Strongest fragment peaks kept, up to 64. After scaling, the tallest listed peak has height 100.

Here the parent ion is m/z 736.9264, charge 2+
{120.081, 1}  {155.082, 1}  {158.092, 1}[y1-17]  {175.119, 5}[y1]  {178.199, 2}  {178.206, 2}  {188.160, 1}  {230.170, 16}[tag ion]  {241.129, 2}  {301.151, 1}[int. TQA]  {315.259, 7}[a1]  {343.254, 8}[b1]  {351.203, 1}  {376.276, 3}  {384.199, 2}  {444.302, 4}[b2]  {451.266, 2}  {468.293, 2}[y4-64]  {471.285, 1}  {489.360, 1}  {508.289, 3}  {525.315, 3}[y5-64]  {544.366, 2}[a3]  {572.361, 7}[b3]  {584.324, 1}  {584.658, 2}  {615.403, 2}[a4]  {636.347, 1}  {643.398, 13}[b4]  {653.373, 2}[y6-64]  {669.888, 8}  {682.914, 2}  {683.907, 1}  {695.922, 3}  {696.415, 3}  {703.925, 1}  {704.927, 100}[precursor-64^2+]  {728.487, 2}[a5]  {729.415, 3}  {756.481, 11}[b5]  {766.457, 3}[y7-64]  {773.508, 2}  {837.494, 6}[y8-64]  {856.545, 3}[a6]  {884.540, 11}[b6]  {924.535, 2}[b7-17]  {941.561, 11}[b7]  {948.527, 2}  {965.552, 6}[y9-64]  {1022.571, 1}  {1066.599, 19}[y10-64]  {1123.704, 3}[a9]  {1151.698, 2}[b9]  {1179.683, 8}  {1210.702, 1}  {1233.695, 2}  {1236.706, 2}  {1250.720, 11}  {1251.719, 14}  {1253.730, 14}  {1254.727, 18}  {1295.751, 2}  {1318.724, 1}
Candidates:
1. (tmt)-LTQALQGPLM(ox)R | 99%
PTMs: a TMT 6/10/11-plex tag on the N-terminus and oxidation on M10 | Chemical formula: C61[13C]4H114N17[15N]O18S | Theoretical neutral mass: 1471.8384 Da | Precursor mass error: -0.1 ppm | Bonds covered: 9 of 10 | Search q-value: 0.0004

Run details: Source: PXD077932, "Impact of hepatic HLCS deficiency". Sample organism: Mus musculus. Sample details: run type: fraction series; material: liver; genotype: Hlcs floxed; time: 24 h fasted; tmt mix: eGFP-injected control and iCre-injected Hlcs liver knockout; fraction: 9. Enzyme: trypsin. Instrument: Orbitrap Fusion Lumos; fragmentation: HCD.